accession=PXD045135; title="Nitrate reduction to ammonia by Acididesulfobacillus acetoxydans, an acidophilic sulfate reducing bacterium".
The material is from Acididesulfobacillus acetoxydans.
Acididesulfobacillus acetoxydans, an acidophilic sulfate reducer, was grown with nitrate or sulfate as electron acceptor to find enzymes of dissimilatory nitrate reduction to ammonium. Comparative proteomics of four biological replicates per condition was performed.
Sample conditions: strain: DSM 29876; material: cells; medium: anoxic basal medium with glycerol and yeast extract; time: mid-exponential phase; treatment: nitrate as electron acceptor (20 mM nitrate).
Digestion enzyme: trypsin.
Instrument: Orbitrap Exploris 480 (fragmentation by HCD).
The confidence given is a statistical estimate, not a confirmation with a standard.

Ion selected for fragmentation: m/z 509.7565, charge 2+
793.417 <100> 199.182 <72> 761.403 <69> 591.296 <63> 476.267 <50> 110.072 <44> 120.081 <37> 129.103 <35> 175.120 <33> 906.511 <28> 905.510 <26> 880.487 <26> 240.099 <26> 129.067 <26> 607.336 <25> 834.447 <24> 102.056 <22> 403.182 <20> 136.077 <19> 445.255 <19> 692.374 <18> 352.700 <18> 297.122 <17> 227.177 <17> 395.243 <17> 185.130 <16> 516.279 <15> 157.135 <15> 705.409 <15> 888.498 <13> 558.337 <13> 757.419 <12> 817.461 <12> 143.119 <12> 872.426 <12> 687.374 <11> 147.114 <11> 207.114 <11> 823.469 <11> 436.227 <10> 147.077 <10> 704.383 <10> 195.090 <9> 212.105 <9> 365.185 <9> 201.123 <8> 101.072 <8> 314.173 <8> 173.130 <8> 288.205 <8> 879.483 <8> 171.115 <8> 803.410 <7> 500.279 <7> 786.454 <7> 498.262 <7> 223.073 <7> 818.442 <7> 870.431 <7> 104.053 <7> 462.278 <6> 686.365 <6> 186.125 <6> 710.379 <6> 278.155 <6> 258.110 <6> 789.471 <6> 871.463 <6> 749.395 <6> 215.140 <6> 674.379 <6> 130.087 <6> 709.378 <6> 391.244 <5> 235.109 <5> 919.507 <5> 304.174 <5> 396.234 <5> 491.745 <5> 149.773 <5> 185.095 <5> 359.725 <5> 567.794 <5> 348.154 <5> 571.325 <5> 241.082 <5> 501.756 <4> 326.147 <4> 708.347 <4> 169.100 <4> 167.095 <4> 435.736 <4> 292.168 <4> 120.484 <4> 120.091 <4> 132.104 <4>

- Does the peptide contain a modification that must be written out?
  None.

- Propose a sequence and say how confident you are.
  EQGLDGMIR (99%)

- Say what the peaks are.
  m/z 101.07: immonium Q
m/z 102.06: a1+
m/z 104.05: immonium M
m/z 175.12: y1+
m/z 240.10: b2-H2O+
m/z 241.08: b2-NH3+
m/z 258.11: b2+
m/z 288.21: y2+
m/z 297.12: b3-H2O+
m/z 436.23: y8-H2O++
m/z 476.27: y4+
m/z 591.30: y5+
m/z 686.37: y6-H2O+
m/z 704.38: y6+
m/z 761.40: y7+
Likely also present: IITTEAIMK (2+, m/z 510.30): y1+ 147.11, b2+ 227.18, y2+ 278.16, y3+ 391.24, y4+ 462.28, y6+ 692.37, y7+ 793.42